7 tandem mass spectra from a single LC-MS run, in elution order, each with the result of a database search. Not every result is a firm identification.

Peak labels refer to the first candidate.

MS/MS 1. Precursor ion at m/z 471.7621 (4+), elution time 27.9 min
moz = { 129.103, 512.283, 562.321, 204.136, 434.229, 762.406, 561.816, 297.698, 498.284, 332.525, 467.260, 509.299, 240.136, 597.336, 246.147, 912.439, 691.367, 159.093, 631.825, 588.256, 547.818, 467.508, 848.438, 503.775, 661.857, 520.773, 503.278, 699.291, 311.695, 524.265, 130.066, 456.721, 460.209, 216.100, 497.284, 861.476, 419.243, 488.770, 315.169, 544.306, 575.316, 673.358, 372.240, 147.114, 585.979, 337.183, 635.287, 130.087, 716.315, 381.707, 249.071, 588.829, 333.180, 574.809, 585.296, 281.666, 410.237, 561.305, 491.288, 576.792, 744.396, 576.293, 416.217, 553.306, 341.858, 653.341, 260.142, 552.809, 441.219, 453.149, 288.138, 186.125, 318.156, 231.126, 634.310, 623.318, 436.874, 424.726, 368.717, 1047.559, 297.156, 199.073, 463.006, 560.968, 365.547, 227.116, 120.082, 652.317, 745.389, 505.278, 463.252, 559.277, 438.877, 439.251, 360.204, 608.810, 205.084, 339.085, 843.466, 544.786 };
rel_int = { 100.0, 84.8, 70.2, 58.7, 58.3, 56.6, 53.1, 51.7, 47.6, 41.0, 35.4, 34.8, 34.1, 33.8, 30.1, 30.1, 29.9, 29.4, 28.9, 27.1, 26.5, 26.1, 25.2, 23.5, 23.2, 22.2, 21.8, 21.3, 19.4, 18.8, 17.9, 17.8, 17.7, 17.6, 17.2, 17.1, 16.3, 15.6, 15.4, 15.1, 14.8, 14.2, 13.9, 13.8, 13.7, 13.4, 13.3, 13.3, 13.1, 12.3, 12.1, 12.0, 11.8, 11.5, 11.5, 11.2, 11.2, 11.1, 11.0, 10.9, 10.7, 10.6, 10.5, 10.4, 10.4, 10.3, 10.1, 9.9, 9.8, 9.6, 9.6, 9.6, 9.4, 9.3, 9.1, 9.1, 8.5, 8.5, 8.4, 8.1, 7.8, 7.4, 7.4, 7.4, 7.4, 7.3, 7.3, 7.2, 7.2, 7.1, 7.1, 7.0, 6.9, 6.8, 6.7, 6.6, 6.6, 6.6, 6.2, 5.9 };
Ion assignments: 147.114 -> y1 | 204.136 -> y2 | 333.180 -> y3 | 434.229 -> y4 | 562.321 -> y5 | 281.666 -> y5^2 | 691.367 -> y6 | 231.126 -> y6^3 | 762.406 -> y7 | 381.707 -> y7^2 | 861.476 -> y8 | 1047.559 -> y9 | 574.809 -> y10^2 | 631.825 -> y11^2 | 372.240 -> b3 | 509.299 -> b4 | 311.695 -> b5^2 | 368.717 -> b6^2 | 246.147 -> b6^3 | 419.243 -> b7^2 | 512.283 -> b8^2 | 341.858 -> b8^3 | 561.816 -> b9^2 | 597.336 -> b10^2 | 661.857 -> b11^2 | 560.968 -> b14^3 | 129.103 -> y1-H2O | 130.087 -> y1-NH3 | 186.125 -> y2-H2O | 315.169 -> y3-H2O | 416.217 -> y4-H2O | 673.358 -> y6-H2O | 337.183 -> y6-H2O^2 | 744.396 -> y7-H2O | 843.466 -> y8-H2O | 623.318 -> y11-NH3^2 | 227.116 -> b2-NH3 | 491.288 -> b4-H2O | 360.204 -> b6-NH3^2 | 410.237 -> b7-H2O^2 | 503.278 -> b8-H2O^2 | 503.775 -> b8-NH3^2 | 552.809 -> b9-H2O^2 | 553.306 -> b9-NH3^2 | 653.341 -> b11-NH3^2 | 467.260 -> p-H2O^4 | 467.508 -> p-NH3^4 | 216.100 -> int. NT | 260.142 -> int. TW-CO | 288.138 -> int. TW | 159.093 -> immonium W | 561.305 -> b14^3 iso1 | 575.316 -> y10^2 iso1
Peptide: SRKHINTWVAEKTEGK
Certainty: high, 99%
Alternative assignments: none in contention

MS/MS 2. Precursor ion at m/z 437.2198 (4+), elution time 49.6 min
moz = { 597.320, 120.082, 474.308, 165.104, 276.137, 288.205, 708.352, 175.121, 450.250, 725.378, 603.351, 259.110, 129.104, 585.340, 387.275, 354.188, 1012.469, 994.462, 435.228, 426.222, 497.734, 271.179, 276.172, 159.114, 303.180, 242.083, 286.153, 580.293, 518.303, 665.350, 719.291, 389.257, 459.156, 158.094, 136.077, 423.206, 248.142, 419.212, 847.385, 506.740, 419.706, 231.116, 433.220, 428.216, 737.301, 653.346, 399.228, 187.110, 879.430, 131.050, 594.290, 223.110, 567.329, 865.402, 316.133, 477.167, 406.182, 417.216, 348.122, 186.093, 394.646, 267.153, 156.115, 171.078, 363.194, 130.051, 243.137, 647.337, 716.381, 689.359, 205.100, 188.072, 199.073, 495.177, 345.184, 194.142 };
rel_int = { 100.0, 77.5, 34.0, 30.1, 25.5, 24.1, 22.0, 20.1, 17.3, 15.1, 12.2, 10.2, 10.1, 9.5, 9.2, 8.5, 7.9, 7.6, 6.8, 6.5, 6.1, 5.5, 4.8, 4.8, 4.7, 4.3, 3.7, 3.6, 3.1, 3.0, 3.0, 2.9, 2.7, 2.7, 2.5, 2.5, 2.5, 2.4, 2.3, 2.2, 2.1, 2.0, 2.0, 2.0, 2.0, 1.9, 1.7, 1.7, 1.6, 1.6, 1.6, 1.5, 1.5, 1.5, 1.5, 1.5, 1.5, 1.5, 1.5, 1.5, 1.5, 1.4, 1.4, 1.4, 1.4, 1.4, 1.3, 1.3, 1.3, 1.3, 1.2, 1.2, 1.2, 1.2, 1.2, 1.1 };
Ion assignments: 175.121 -> y1 | 288.205 -> y2 | 387.275 -> y3 | 194.142 -> y3^2 | 474.308 -> y4 | 603.351 -> y5 | 276.172 -> b2 | 389.257 -> b3 | 518.303 -> b4 | 1012.469 -> b8 | 506.740 -> b8^2 | 158.094 -> y1-NH3 | 271.179 -> y2-NH3 | 585.340 -> y5-H2O | 716.381 -> y6-H2O | 879.430 -> b7-H2O | 994.462 -> b8-H2O | 497.734 -> b8-H2O^2 | 159.114 -> int. SV-CO | 187.110 -> int. SV | 243.137 -> int. LE | 495.177 -> int. ESYD | 120.082 -> immonium F | 136.077 -> immonium Y
Peptide: FKLEESYDMESVLR
Certainty: fairly high, 95%
Alternative assignments: none in contention

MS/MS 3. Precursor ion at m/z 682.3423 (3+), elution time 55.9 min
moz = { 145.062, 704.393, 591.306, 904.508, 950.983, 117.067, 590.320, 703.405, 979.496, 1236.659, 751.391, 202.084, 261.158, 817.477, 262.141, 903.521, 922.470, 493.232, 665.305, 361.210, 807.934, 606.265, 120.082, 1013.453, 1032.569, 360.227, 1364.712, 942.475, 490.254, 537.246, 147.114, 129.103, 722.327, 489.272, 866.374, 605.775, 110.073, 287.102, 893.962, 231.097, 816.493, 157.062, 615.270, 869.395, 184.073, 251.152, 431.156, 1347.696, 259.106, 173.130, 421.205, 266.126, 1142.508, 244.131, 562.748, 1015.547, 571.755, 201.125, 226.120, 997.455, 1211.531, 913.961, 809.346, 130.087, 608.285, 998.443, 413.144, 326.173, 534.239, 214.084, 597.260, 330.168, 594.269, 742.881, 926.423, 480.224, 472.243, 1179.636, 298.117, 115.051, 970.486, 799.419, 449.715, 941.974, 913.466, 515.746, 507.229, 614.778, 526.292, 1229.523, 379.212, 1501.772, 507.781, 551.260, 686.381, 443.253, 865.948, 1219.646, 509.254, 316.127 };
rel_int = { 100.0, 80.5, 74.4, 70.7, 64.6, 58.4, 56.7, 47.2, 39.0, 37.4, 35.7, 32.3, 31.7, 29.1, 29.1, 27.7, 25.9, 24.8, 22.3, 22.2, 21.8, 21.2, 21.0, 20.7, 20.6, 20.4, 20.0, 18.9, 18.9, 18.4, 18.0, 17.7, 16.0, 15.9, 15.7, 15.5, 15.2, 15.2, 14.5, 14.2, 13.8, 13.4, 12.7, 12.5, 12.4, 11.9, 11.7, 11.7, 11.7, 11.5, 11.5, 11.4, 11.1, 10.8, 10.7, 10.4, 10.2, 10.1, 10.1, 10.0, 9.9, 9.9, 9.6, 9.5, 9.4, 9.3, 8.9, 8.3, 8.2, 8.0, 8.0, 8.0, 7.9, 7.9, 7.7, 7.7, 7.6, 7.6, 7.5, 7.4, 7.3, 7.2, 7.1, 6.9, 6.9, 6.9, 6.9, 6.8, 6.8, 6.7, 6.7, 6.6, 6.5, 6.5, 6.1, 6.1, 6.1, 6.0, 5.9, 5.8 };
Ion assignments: 147.114 -> y1 | 261.158 -> y2 | 360.227 -> y3 | 489.272 -> y4 | 590.320 -> y5 | 703.405 -> y6 | 816.493 -> y7 | 903.521 -> y8 | 1032.569 -> y9 | 1179.636 -> y10 | 1236.659 -> y11 | 1364.712 -> y12 | 1501.772 -> y13 | 751.391 -> y13^2 | 807.934 -> y14^2 | 893.962 -> y16^2 | 922.470 -> y17^2 | 950.983 -> y18^2 | 979.496 -> y19^2 | 145.062 -> b2 | 202.084 -> b3 | 259.106 -> b4 | 316.127 -> b5 | 431.156 -> b6 | 1013.453 -> b11 | 507.229 -> b11^2 | 571.755 -> b12^2 | 1229.523 -> b13 | 615.270 -> b13^2 | 129.103 -> y1-H2O | 130.087 -> y1-NH3 | 244.131 -> y2-NH3 | 472.243 -> y4-NH3 | 686.381 -> y6-NH3 | 1015.547 -> y9-NH3 | 507.781 -> y9-H2O^2 | 1347.696 -> y12-NH3 | 742.881 -> y13-NH3^2 | 799.419 -> y14-NH3^2 | 913.466 -> y17-H2O^2 | 913.961 -> y17-NH3^2 | 941.974 -> y18-H2O^2 | 942.475 -> y18-NH3^2 | 970.486 -> y19-H2O^2 | 184.073 -> b3-H2O | 298.117 -> b5-H2O | 413.144 -> b6-H2O | 562.748 -> b12-H2O^2 | 606.265 -> b13-H2O^2 | 117.067 -> a2 | 115.051 -> int. GG | 173.130 -> int. SL-CO | 201.125 -> int. SL | 231.097 -> int. TE | 251.152 -> int. IH | 266.126 -> int. HQ | 287.102 -> int. GGGD | 330.168 -> int. Q[Deamidated]SL | 379.212 -> int. IHQ | 443.253 -> int. Q[Deamidated]SLL | 110.073 -> immonium H | 120.082 -> immonium F
Peptide: SGGGGDIHQGFQ[Deamidated]SLLTEVNK
Certainty: medium, 70%
Alternative assignments: SGGGGDIHQGFQSLLTEVN[Deamidated]K (very low, 30%)
The doubt is over which residue is modified.

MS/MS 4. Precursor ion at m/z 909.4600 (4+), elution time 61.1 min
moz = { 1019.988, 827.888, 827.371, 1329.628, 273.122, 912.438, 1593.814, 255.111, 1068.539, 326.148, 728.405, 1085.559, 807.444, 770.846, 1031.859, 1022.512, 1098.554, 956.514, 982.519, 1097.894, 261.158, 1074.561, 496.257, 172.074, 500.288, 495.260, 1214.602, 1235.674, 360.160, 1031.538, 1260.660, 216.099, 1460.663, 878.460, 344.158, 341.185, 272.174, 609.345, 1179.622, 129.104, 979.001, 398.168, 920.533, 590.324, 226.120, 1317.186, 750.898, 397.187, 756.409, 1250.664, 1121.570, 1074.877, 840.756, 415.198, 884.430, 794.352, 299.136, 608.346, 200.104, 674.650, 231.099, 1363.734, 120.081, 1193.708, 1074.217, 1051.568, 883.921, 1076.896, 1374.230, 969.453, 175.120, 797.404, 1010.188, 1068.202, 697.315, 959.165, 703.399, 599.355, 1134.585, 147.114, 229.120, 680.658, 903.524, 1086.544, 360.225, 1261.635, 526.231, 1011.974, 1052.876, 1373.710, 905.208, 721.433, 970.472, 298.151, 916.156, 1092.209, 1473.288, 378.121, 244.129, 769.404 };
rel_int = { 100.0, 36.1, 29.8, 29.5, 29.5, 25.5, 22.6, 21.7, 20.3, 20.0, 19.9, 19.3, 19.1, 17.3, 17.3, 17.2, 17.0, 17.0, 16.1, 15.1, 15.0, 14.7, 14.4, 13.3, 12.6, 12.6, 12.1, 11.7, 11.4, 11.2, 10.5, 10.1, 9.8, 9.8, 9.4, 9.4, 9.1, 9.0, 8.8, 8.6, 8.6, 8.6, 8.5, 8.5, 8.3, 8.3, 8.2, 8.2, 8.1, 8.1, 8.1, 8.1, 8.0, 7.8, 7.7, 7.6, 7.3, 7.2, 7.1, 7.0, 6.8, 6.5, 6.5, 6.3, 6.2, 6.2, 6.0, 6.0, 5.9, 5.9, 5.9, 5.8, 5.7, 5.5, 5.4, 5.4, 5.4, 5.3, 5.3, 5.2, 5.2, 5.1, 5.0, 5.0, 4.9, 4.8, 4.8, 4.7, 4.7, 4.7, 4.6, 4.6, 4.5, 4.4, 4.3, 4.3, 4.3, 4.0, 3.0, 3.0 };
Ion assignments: 147.114 -> y1 | 261.158 -> y2 | 360.225 -> y3 | 590.324 -> y5 | 703.399 -> y6 | 903.524 -> y8 | 1235.674 -> y11 | 1363.734 -> y12 | 750.898 -> y13^2 | 807.444 -> y14^2 | 979.001 -> y19^2 | 1022.512 -> y20^2 | 1086.544 -> y21^2 | 1260.660 -> y24^2 | 840.756 -> y24^3 | 1317.186 -> y25^2 | 878.460 -> y25^3 | 1373.710 -> y26^2 | 916.156 -> y26^3 | 1473.288 -> y28^2 | 982.519 -> y28^3 | 1031.538 -> y29^3 | 1074.217 -> y30^3 | 1097.894 -> y31^3 | 1121.570 -> y32^3 | 172.074 -> b2 | 273.122 -> b3 | 344.158 -> b4 | 415.198 -> b5 | 129.104 -> y1-H2O | 244.129 -> y2-NH3 | 609.345 -> y11-H2O^2 | 970.472 -> y19-NH3^2 | 1134.585 -> y22-H2O^2 | 255.111 -> b3-H2O | 326.148 -> b4-H2O | 397.187 -> b5-H2O | 398.168 -> b5-NH3 | 526.231 -> b6-NH3 | 1051.568 -> b11-CH4SO | 1098.554 -> b11-NH3 | 905.208 -> p-NH3^4 | 120.081 -> immonium F
Peptide: GNTAAQM[Oxidation]AQILSFNKSGGGGDIHQGFQSLLTEVNK
Certainty: high, 99%
Alternative assignments: none in contention

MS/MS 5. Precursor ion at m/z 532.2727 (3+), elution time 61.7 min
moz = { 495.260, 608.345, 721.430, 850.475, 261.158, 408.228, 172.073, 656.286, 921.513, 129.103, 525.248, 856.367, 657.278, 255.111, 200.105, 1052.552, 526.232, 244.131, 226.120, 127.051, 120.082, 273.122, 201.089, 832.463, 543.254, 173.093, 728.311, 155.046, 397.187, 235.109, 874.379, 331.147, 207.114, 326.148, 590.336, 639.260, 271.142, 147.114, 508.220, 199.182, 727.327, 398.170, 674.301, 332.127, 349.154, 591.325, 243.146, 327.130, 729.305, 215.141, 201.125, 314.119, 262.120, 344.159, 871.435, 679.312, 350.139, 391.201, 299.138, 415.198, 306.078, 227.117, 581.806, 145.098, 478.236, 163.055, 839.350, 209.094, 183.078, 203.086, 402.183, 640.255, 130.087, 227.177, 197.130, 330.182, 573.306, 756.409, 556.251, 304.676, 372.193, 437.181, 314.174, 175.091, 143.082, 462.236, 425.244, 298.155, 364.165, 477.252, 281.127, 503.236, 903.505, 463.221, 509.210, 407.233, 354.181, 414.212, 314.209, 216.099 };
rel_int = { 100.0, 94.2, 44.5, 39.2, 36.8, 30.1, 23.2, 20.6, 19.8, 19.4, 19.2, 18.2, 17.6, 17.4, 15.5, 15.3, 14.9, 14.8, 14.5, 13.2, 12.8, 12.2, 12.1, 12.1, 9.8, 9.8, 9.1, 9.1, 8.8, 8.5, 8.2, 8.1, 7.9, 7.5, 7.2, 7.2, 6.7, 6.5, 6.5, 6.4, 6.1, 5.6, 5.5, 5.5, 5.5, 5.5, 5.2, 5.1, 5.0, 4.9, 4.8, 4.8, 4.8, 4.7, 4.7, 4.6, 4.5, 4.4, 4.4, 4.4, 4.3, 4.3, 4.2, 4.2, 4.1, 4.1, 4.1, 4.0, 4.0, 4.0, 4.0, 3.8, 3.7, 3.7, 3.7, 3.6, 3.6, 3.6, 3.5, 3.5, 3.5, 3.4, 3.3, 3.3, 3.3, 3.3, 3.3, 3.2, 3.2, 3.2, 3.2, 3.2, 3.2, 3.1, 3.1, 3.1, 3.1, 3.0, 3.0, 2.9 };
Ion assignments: 147.114 -> y1 | 261.158 -> y2 | 408.228 -> y3 | 495.260 -> y4 | 608.345 -> y5 | 304.676 -> y5^2 | 721.430 -> y6 | 850.475 -> y7 | 921.513 -> y8 | 1052.552 -> y9 | 172.073 -> b2 | 273.122 -> b3 | 344.159 -> b4 | 415.198 -> b5 | 543.254 -> b6 | 674.301 -> b7 | 874.379 -> b9 | 129.103 -> y1-H2O | 130.087 -> y1-NH3 | 243.146 -> y2-H2O | 244.131 -> y2-NH3 | 391.201 -> y3-NH3 | 477.252 -> y4-H2O | 478.236 -> y4-NH3 | 590.336 -> y5-H2O | 832.463 -> y7-H2O | 903.505 -> y8-H2O | 581.806 -> y10-H2O^2 | 155.046 -> b2-NH3 | 255.111 -> b3-H2O | 326.148 -> b4-H2O | 327.130 -> b4-NH3 | 397.187 -> b5-H2O | 398.170 -> b5-NH3 | 525.248 -> b6-H2O | 526.232 -> b6-NH3 | 656.286 -> b7-H2O | 657.278 -> b7-NH3 | 727.327 -> b8-H2O | 728.311 -> b8-NH3 | 856.367 -> b9-H2O | 143.082 -> int. AA | 145.098 -> int. TA-CO | 173.093 -> int. TA | 175.091 -> int. MA-CO | 199.182 -> int. IL-CO | 200.105 -> int. AQ | 201.089 -> int. AQ[Deamidated] | 201.125 -> int. LS | 203.086 -> int. MA | 207.114 -> int. SF-CO | 216.099 -> int. NT | 227.177 -> int. IL | 235.109 -> int. SF | 262.120 -> int. FN | 271.142 -> int. AAQ | 314.174 -> int. AQ[Deamidated]I | 314.209 -> int. ILS | 331.147 -> int. AQM | 349.154 -> int. SFN | 372.193 -> int. TAAQ | 402.183 -> int. AAQM | 462.236 -> int. LSFN | 120.082 -> immonium F
Peptide: GNTAAQMAQ[Deamidated]ILSFNK
Certainty: high, 99%
Alternative assignments: none in contention

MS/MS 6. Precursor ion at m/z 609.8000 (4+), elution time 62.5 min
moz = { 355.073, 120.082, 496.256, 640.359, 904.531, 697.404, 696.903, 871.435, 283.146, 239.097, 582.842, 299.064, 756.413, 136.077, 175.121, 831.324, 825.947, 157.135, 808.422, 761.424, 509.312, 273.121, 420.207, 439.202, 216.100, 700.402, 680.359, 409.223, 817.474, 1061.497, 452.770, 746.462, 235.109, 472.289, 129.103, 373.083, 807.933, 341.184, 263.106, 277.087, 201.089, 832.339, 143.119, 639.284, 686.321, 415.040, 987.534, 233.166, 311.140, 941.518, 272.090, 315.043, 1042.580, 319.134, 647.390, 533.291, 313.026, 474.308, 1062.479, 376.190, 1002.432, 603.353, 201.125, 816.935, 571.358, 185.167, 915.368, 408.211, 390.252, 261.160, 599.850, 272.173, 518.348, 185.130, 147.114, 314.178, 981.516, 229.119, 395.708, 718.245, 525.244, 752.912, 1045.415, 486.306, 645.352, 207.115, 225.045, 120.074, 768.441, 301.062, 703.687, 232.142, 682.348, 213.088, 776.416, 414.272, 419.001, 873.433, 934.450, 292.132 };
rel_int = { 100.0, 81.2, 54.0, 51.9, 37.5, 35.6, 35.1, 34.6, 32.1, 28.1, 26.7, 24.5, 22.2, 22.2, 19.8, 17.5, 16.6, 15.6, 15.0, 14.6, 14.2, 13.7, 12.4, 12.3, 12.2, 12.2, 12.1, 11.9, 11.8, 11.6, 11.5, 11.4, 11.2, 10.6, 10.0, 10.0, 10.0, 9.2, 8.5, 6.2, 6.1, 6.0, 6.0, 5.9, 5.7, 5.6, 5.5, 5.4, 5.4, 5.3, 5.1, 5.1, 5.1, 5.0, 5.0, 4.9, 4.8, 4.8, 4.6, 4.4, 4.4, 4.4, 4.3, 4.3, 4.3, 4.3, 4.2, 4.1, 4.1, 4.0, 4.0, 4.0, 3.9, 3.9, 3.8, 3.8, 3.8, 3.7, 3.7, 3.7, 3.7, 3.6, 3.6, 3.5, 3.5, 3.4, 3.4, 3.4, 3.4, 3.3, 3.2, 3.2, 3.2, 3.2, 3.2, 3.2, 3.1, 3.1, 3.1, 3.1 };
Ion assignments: 147.114 -> y1 | 390.252 -> y3 | 518.348 -> y4 | 647.390 -> y5 | 746.462 -> y6 | 904.531 -> y8 | 452.770 -> y8^2 | 509.312 -> y9^2 | 582.842 -> y10^2 | 640.359 -> y11^2 | 696.903 -> y12^2 | 761.424 -> y13^2 | 825.947 -> y14^2 | 311.140 -> b2 | 439.202 -> b3 | 639.284 -> b5 | 915.368 -> b7 | 129.103 -> y1-H2O | 752.912 -> y13-NH3^2 | 816.935 -> y14-H2O^2 | 283.146 -> a2 | 376.190 -> int. LDF | 120.082 -> immonium F | 136.077 -> immonium Y | 697.404 -> y12^2 iso1
Peptide: FYQAEM[Oxidation]EELDFISAVEKSRK
Certainty: fairly high, 90%
Alternative assignments: none in contention

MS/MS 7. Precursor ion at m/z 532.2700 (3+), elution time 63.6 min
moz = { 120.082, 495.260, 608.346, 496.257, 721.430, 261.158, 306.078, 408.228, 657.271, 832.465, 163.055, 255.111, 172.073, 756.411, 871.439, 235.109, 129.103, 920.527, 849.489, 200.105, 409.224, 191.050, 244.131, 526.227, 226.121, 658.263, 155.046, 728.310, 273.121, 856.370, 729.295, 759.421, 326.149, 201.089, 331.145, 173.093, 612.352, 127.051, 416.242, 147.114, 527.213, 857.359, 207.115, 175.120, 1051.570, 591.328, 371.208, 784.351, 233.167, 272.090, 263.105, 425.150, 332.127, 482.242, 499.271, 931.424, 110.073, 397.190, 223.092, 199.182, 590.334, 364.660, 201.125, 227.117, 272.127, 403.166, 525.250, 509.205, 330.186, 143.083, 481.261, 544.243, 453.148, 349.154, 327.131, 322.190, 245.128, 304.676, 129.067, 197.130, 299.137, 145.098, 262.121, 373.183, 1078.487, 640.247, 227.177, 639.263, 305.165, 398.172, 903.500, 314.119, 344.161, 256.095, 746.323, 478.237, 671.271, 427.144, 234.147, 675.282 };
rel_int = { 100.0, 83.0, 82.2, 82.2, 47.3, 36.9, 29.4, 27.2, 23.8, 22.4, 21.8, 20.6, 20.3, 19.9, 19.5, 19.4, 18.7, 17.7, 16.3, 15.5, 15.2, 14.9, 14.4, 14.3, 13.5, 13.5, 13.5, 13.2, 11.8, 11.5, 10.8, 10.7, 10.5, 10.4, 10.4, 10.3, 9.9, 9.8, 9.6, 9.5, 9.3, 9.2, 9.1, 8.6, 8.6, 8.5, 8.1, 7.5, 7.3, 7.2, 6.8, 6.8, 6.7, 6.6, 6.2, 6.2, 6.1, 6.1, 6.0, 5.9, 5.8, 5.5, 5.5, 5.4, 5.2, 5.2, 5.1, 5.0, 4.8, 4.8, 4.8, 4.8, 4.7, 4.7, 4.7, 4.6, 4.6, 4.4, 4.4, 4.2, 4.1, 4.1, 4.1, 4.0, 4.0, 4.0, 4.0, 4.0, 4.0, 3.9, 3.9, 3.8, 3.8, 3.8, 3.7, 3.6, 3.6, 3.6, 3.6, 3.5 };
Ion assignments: 147.114 -> y1 | 261.158 -> y2 | 408.228 -> y3 | 495.260 -> y4 | 608.346 -> y5 | 304.676 -> y5^2 | 721.430 -> y6 | 849.489 -> y7 | 920.527 -> y8 | 1051.570 -> y9 | 172.073 -> b2 | 273.121 -> b3 | 344.161 -> b4 | 544.243 -> b6 | 675.282 -> b7 | 746.323 -> b8 | 129.103 -> y1-H2O | 244.131 -> y2-NH3 | 478.237 -> y4-NH3 | 590.334 -> y5-H2O | 832.465 -> y7-NH3 | 416.242 -> y7-H2O^2 | 903.500 -> y8-NH3 | 155.046 -> b2-NH3 | 255.111 -> b3-H2O | 256.095 -> b3-NH3 | 326.149 -> b4-H2O | 327.131 -> b4-NH3 | 397.190 -> b5-H2O | 398.172 -> b5-NH3 | 526.227 -> b6-H2O | 527.213 -> b6-NH3 | 657.271 -> b7-H2O | 728.310 -> b8-H2O | 729.295 -> b8-NH3 | 856.370 -> b9-H2O | 857.359 -> b9-NH3 | 245.128 -> a3 | 143.083 -> int. AA | 145.098 -> int. TA-CO | 173.093 -> int. TA | 199.182 -> int. IL-CO | 200.105 -> int. AQ | 201.089 -> int. AQ[Deamidated] | 201.125 -> int. LS | 207.115 -> int. SF-CO | 227.177 -> int. IL | 235.109 -> int. SF | 262.121 -> int. FN | 272.127 -> int. AAQ[Deamidated] | 331.145 -> int. MAQ | 349.154 -> int. SFN | 403.166 -> int. AAQ[Deamidated]M | 120.082 -> immonium F
Peptide: GNTAAQ[Deamidated]MAQILSFNK
Certainty: high, 99%
Alternative assignments: none in contention

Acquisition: This sample is of Homo sapiens origin. Digestion of the proteins employed trypsin. Fragmentation was carried out by HCD.